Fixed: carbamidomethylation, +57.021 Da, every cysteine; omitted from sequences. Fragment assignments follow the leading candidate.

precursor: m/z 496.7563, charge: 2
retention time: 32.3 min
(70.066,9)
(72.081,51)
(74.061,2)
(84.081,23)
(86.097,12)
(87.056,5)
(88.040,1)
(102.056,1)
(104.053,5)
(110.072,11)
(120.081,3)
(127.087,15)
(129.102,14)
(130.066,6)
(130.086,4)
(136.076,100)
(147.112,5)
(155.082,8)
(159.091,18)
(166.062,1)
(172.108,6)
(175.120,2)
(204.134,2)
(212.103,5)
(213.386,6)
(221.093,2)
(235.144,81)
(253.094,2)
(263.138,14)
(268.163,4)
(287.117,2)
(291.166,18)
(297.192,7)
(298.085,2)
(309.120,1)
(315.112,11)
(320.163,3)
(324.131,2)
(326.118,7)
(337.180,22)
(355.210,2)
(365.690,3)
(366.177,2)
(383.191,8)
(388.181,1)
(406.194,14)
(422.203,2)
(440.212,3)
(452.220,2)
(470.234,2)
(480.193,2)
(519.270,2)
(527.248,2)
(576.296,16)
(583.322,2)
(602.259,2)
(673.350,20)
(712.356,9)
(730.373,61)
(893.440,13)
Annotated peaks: 147.112: y1, 204.134: y2, 291.166: y3, 406.194: y4, 519.270: y5, 576.296: y6, 673.350: y7, 337.180: y7++, 730.373: y8, 365.690: y8++, 893.440: y9, 263.138: b2, 320.163: b3, 129.102: y1-H2O, 130.086: y1-NH3, 388.181: y4-H2O, 712.356: y8-H2O, 235.144: a2, 127.087: internal GP-CO, 155.082: internal GP, 212.103: internal GPG, 221.093: internal YG, 268.163: internal PGL, 383.191: internal PGLD, 527.248: internal PGLDSG, 70.066: P immonium, 72.081: V immonium, 84.081: K-NH3 immonium, 86.097: L/I immonium, 88.040: D immonium, 136.076: Y immonium
Rank 1: VYGPGLDSGK
How sure: 99%
Error: +0.6 ppm
Matched intensity: 82%
Backbone bonds with an ion: 9 of 9
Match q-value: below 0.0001
From protein: Uncharacterized protein (DPMN_118122, A0A9D4JN80)
Residues: 2394-2403
Taxon: Dreissena polymorpha
Observed mass: 991.498 Da
Order not fixed by the main ion series: none

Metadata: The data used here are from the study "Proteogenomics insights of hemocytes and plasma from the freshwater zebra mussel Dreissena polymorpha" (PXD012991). The analysed material came from Dreissena polymorpha. Protease: trypsin. Acquisition was done on Q Exactive.